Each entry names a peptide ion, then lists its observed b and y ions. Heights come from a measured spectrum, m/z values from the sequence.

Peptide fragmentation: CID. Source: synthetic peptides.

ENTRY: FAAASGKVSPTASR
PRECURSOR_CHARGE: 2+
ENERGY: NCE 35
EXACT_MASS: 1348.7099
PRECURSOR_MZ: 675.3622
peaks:
m/z 219.113 relInt 10 label b2;
m/z 262.151 relInt 2 label y2;
m/z 290.150 relInt 16 label b3;
m/z 333.188 relInt 6 label y3;
m/z 359.198 relInt 7 label y7++;
m/z 361.187 relInt 5 label b4;
m/z 423.246 relInt 3 label y8++;
m/z 434.236 relInt 3 label y4;
m/z 448.219 relInt 5 label b5;
m/z 451.756 relInt 4 label y9++;
m/z 495.272 relInt 20 label y10++;
m/z 505.241 relInt 5 label b6;
m/z 530.791 relInt 16 label y11++;
m/z 531.289 relInt 51 label y5;
m/z 566.309 relInt 44 label y12++;
m/z 588.306 relInt 2 label b13++;
m/z 601.828 relInt 18 label y13++;
m/z 618.321 relInt 100 label y6;
m/z 633.336 relInt 11 label b7;
m/z 717.389 relInt 97 label y7;
m/z 732.404 relInt 32 label b8;
m/z 819.436 relInt 12 label b9;
m/z 845.484 relInt 26 label y8;
m/z 902.505 relInt 57 label y9;
m/z 989.537 relInt 61 label y10;
m/z 1017.536 relInt 1 label b11;
m/z 1060.575 relInt 13 label y11;
m/z 1088.573 relInt 2 label b12;
m/z 1131.612 relInt 9 label y12;
m/z 1175.605 relInt 2 label b13

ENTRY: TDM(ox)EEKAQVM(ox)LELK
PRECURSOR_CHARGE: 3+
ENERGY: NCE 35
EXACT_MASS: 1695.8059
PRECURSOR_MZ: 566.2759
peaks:
m/z 217.082 relInt 9 label b2;
m/z 251.665 relInt 2 label y4++;
m/z 260.197 relInt 13 label y2;
m/z 364.117 relInt 4 label b3;
m/z 374.717 relInt 4 label y6++;
m/z 375.652 relInt 3 label b6++;
m/z 389.239 relInt 3 label y3;
m/z 411.171 relInt 4 label b7++;
m/z 438.747 relInt 4 label y7++;
m/z 474.265 relInt 5 label y8++;
m/z 475.200 relInt 10 label b8++;
m/z 493.160 relInt 5 label b4;
m/z 502.324 relInt 9 label y4;
m/z 524.734 relInt 7 label b9++;
m/z 538.313 relInt 17 label y9++;
m/z 598.252 relInt 5 label b10++;
m/z 602.834 relInt 19 label y10++;
m/z 622.202 relInt 4 label b5;
m/z 649.359 relInt 11 label y5;
m/z 654.794 relInt 2 label b11++;
m/z 667.355 relInt 32 label y11++;
m/z 719.315 relInt 10 label b12++;
m/z 740.873 relInt 100 label y12++;
m/z 748.427 relInt 14 label y6;
m/z 750.297 relInt 4 label b6;
m/z 775.857 relInt 4 label b13++;
m/z 798.386 relInt 14 label y13++;
m/z 821.335 relInt 3 label b7;
m/z 876.486 relInt 3 label y7;
m/z 947.523 relInt 2 label y8;
m/z 949.393 relInt 4 label b8

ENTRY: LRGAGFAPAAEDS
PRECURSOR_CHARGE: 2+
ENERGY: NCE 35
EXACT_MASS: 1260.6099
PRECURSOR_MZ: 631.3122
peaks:
m/z 221.077 relInt 4 label y2;
m/z 270.192 relInt 2 label b2;
m/z 350.119 relInt 3 label y3;
m/z 398.251 relInt 3 label b4;
m/z 421.157 relInt 6 label y4;
m/z 455.272 relInt 2 label b5;
m/z 456.756 relInt 11 label b10++;
m/z 521.277 relInt 29 label b11++;
m/z 578.791 relInt 58 label b12++;
m/z 589.246 relInt 72 label y6;
m/z 602.341 relInt 24 label b6;
m/z 660.284 relInt 18 label y7;
m/z 673.378 relInt 100 label b7;
m/z 770.431 relInt 2 label b8;
m/z 841.468 relInt 17 label b9;
m/z 864.373 relInt 2 label y9;
m/z 912.505 relInt 23 label b10;
m/z 992.432 relInt 3 label y11;
m/z 1041.548 relInt 13 label b11

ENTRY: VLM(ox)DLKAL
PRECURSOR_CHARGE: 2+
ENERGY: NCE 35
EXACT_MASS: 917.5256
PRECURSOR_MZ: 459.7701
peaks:
m/z 132.102 relInt 3 label y1;
m/z 203.139 relInt 11 label y2;
m/z 213.160 relInt 26 label b2;
m/z 331.234 relInt 13 label y3;
m/z 353.694 relInt 23 label y6++;
m/z 358.704 relInt 2 label b6++;
m/z 360.195 relInt 15 label b3;
m/z 394.223 relInt 12 label b7++;
m/z 410.236 relInt 23 label y7++;
m/z 444.318 relInt 9 label y4;
m/z 475.222 relInt 6 label b4;
m/z 559.345 relInt 35 label y5;
m/z 588.306 relInt 17 label b5;
m/z 706.380 relInt 100 label y6;
m/z 716.401 relInt 11 label b6;
m/z 787.438 relInt 28 label b7;
m/z 819.464 relInt 5 label y7

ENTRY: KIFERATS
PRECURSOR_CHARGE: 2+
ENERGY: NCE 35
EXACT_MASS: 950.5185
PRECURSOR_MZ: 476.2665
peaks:
m/z 207.098 relInt 1 label y2;
m/z 242.186 relInt 7 label b2;
m/z 389.255 relInt 2 label b3;
m/z 412.219 relInt 2 label y7++;
m/z 423.745 relInt 19 label b7++;
m/z 434.236 relInt 6 label y4;
m/z 518.297 relInt 2 label b4;
m/z 563.278 relInt 9 label y5;
m/z 674.398 relInt 2 label b5;
m/z 710.347 relInt 100 label y6;
m/z 745.436 relInt 2 label b6;
m/z 823.431 relInt 58 label y7

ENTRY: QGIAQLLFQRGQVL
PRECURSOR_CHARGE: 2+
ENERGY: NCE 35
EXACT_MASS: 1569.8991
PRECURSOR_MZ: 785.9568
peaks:
m/z 299.171 relInt 3 label b3;
m/z 359.229 relInt 2 label y3;
m/z 370.208 relInt 5 label b4;
m/z 416.250 relInt 2 label y4;
m/z 424.243 relInt 1 label y7++;
m/z 480.785 relInt 13 label y8++;
m/z 498.267 relInt 9 label b5;
m/z 537.327 relInt 3 label y9++;
m/z 572.352 relInt 27 label y5;
m/z 578.335 relInt 4 label b10++;
m/z 601.356 relInt 6 label y10++;
m/z 606.846 relInt 12 label b11++;
m/z 611.351 relInt 10 label b6;
m/z 636.875 relInt 5 label y11++;
m/z 670.875 relInt 100 label b12++;
m/z 693.417 relInt 2 label y12++;
m/z 700.410 relInt 26 label y6;
m/z 720.410 relInt 78 label b13++;
m/z 721.928 relInt 4 label y13++;
m/z 724.435 relInt 15 label b7;
m/z 847.478 relInt 60 label y7;
m/z 871.504 relInt 10 label b8;
m/z 960.562 relInt 33 label y8;
m/z 999.562 relInt 10 label b9;
m/z 1073.647 relInt 19 label y9;
m/z 1155.663 relInt 16 label b10;
m/z 1201.705 relInt 8 label y10;
m/z 1212.685 relInt 6 label b11;
m/z 1272.742 relInt 11 label y11;
m/z 1340.743 relInt 3 label b12;
m/z 1385.826 relInt 1 label y12

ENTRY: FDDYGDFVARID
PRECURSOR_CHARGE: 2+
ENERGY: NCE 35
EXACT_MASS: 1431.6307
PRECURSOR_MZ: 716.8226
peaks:
m/z 247.129 relInt 11 label y2;
m/z 263.103 relInt 5 label b2;
m/z 378.130 relInt 18 label b3;
m/z 403.230 relInt 28 label y3;
m/z 418.219 relInt 1 label y7++;
m/z 446.730 relInt 4 label y8++;
m/z 474.267 relInt 59 label y4;
m/z 528.261 relInt 6 label y9++;
m/z 541.193 relInt 12 label b4;
m/z 573.336 relInt 32 label y5;
m/z 585.775 relInt 54 label y10++;
m/z 593.762 relInt 57 label b10++;
m/z 598.214 relInt 11 label b5;
m/z 643.288 relInt 8 label y11++;
m/z 650.304 relInt 100 label b11++;
m/z 720.404 relInt 2 label y6;
m/z 835.431 relInt 10 label y7;
m/z 860.310 relInt 14 label b7;
m/z 892.452 relInt 49 label y8;
m/z 959.378 relInt 34 label b8;
m/z 1030.415 relInt 20 label b9;
m/z 1055.516 relInt 16 label y9;
m/z 1170.543 relInt 16 label y10;
m/z 1186.516 relInt 33 label b10

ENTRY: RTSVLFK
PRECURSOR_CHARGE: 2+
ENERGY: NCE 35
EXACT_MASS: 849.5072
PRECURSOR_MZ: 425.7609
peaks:
m/z 147.113 relInt 19 label y1;
m/z 294.181 relInt 31 label y2;
m/z 345.188 relInt 1 label b3;
m/z 407.265 relInt 7 label y3;
m/z 444.257 relInt 14 label b4;
m/z 557.341 relInt 100 label b5;
m/z 593.366 relInt 2 label y5;
m/z 694.413 relInt 4 label y6;
m/z 704.409 relInt 96 label b6

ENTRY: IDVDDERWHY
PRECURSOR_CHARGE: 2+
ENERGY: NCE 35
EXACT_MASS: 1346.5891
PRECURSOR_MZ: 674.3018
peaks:
m/z 229.118 relInt 3 label b2;
m/z 319.140 relInt 6 label y2;
m/z 328.187 relInt 2 label b3;
m/z 395.685 relInt 5 label y5++;
m/z 443.214 relInt 3 label b4;
m/z 453.199 relInt 9 label y6++;
m/z 505.219 relInt 5 label y3;
m/z 510.712 relInt 7 label y7++;
m/z 558.241 relInt 6 label b5;
m/z 560.246 relInt 100 label y8++;
m/z 583.765 relInt 55 label b9++;
m/z 617.760 relInt 19 label y9++;
m/z 661.320 relInt 7 label y4;
m/z 790.363 relInt 17 label y5;
m/z 843.384 relInt 7 label b7;
m/z 905.390 relInt 12 label y6;
m/z 1020.417 relInt 12 label y7;
m/z 1029.464 relInt 14 label b8;
m/z 1119.485 relInt 6 label y8;
m/z 1166.522 relInt 2 label b9;
m/z 1234.512 relInt 2 label y9

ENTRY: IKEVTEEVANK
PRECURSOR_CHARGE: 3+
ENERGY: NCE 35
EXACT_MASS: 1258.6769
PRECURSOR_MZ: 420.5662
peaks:
m/z 147.113 relInt 4 label y1;
m/z 216.134 relInt 12 label y4++;
m/z 242.186 relInt 10 label b2;
m/z 261.156 relInt 18 label y2;
m/z 280.656 relInt 4 label y5++;
m/z 286.176 relInt 22 label b5++;
m/z 332.193 relInt 100 label y3;
m/z 345.177 relInt 9 label y6++;
m/z 350.697 relInt 32 label b6++;
m/z 371.229 relInt 4 label b3;
m/z 395.701 relInt 22 label y7++;
m/z 431.261 relInt 75 label y4;
m/z 464.753 relInt 16 label b8++;
m/z 470.297 relInt 21 label b4;
m/z 500.271 relInt 9 label b9++;
m/z 509.756 relInt 7 label y9++;
m/z 560.304 relInt 75 label y5;
m/z 571.345 relInt 22 label b5;
m/z 573.804 relInt 71 label y10++;
m/z 689.346 relInt 21 label y6;
m/z 700.388 relInt 16 label b6;
m/z 790.394 relInt 1 label y7;
m/z 829.430 relInt 19 label b7